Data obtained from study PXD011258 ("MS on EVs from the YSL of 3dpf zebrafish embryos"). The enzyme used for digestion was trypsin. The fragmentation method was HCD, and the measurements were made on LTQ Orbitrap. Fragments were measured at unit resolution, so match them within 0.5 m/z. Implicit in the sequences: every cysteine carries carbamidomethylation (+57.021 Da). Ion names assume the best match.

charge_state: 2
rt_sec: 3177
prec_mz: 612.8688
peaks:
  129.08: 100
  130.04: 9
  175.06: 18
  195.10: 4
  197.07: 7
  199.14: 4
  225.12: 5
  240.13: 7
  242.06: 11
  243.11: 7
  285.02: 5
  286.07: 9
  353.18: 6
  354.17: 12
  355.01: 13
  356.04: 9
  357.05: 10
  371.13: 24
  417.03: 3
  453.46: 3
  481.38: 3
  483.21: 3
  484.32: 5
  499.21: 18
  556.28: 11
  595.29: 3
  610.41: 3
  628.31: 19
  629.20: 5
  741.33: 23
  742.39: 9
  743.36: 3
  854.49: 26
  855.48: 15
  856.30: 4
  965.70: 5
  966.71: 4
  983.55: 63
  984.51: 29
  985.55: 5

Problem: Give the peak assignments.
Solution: 175.06 = y1, 225.12 = b2-17, 242.06 = b2, 354.17 = b3-17 or y3-17, 371.13 = y3 or b3, 483.21 = y8-18^2, 484.32 = b4, 499.21 = y4, 556.28 = y9^2, 610.41 = y5-18, 628.31 = y5, 629.20 = y5 iso1, 741.33 = y6, 742.39 = y6 iso1, 854.49 = y7 or b7, 983.55 = y8, 984.51 = y8 iso1

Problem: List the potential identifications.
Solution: LKELLEQPVR - firm

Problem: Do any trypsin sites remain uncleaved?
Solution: Missed after K2; count 1.

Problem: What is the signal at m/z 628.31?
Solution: It is y5 at m/z 628.31: the last 5 residues (EQPVR), charge 1+.

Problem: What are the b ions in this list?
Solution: b2 and b4.

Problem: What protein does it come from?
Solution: Phosphate-regulating neutral endopeptidase PHEX isoform X1 (phex, A0AC58IPQ3), residues 113 to 122.